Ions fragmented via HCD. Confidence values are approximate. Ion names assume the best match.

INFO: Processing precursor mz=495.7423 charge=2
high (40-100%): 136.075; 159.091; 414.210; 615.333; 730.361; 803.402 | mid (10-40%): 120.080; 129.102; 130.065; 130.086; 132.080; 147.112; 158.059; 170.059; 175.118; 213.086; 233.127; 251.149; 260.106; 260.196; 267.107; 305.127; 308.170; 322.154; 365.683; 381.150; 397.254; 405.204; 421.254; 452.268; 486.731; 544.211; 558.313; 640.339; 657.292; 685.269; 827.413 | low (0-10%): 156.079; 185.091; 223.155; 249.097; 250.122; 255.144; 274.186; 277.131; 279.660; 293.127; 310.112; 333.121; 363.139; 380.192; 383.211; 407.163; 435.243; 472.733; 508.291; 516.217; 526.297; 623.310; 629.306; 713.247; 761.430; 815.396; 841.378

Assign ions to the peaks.
- 175.118: y1 +R
- 274.186: y2 +V
- 421.254: y3 +F
- 558.313: y4 +H
- 279.660: y4^2
- 615.333: y5 +G
- 308.170: y5^2
- 730.361: y6 +N[Deamidated]
- 365.683: y6^2
- 827.413: y7 +P
- 414.210: y7^2
- 233.127: a2
- 486.731: p-H2O^2
- 185.091: int. PN[Deamidated]-CO
- 213.086: int. PN[Deamidated]
- 310.112: int. N[Deamidated]GH
- 407.163: int. PN[Deamidated]GH
- 120.080: immonium F
- 136.075: immonium Y

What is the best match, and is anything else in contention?
YPN[Deamidated]GHFVR, 0.99